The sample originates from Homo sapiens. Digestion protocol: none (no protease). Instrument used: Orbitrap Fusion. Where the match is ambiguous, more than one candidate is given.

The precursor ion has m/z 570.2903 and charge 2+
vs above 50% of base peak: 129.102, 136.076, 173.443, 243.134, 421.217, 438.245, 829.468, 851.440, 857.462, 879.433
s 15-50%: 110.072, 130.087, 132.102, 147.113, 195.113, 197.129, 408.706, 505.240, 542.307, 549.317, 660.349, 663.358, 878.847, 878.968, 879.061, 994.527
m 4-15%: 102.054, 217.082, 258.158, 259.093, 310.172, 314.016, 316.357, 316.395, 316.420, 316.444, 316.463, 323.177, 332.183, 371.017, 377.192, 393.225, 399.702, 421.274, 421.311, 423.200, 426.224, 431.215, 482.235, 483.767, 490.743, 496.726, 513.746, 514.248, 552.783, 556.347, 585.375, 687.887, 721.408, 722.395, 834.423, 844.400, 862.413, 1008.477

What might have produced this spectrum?
RTYKNSEEL
Probability: 99%

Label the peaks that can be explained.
{"102.054": "imm(E)", "132.102": "y1", "136.076": "imm(Y)", "243.134": "y2-H2O", "258.158": "b2", "323.177": "b5-H2O 2+", "332.183": "b5 2+", "393.225": "a3", "421.217": "b3", "431.215": "b7-H2O 2+", "549.317": "b4", "663.358": "b5", "851.440": "a7", "862.413": "b7-NH3", "879.433": "b7", "1008.477": "b8"}

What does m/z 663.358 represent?
The ion at m/z 663.358 is b5, corresponding to the first 5 residues (RTYKN), charge 1+.

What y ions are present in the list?
y1.

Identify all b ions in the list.
b2, b3, b4, b5, b7 and b8.

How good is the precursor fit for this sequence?
From the calculated m/z, 570.2882, an error of +3.7 ppm follows.